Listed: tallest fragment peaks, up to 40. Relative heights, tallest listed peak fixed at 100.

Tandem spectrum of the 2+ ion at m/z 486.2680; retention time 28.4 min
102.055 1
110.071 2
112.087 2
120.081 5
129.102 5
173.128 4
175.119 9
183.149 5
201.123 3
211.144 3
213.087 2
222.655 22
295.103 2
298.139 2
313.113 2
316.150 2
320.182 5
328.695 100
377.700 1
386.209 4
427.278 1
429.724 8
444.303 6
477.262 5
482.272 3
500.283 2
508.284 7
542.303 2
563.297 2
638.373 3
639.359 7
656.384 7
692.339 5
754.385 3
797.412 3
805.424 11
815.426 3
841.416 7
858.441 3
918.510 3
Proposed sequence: ISDPDLRR [0.99]
PTMs: none; Calculated monoisotopic mass: 970.5196 Da; Error: +1.9 ppm; Share of listed intensity explained: 70%; Bond coverage: 5 of 7; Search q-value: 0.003; Protein: Verru_Chthon cassette protein A (Amuc_0172, B2ULX2); Taxon: Akkermansia muciniphila; Measured neutral mass: 970.521 Da
Annotated peaks:
  175.119 y1
  444.303 y3
  656.384 y5
  328.695 y5^2
  386.209 y6^2
  858.441 y7
  429.724 y7^2
  201.123 b2
  316.150 b3
  797.412 b7
  427.278 y3-NH3
  542.303 y4-NH3
  638.373 y5-H2O
  639.359 y5-NH3
  320.182 y5-NH3^2
  754.385 y6-NH3
  377.700 y6-NH3^2
  841.416 y7-NH3
  298.139 b3-H2O
  173.128 a2
  477.262 precursor-H2O^2
  213.087 int(DP)
  482.272 int(PDLR)
  112.087 R-NH3 immonium

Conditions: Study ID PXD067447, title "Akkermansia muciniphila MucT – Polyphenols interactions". The biological material was derived from Akkermansia muciniphila ATCC BAA-835. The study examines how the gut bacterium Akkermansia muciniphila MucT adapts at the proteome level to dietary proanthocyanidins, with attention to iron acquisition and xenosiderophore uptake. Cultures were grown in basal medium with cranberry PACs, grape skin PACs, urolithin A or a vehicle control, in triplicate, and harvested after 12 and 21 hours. The sample: strain: MucT (ATCC BAA-835); material: cells; medium: basal medium; treatment: vehicle control; time: 12 h. The enzyme used for digestion was trypsin. The measurements used Orbitrap Exploris 480 as the mass spectrometer and HCD for fragmentation.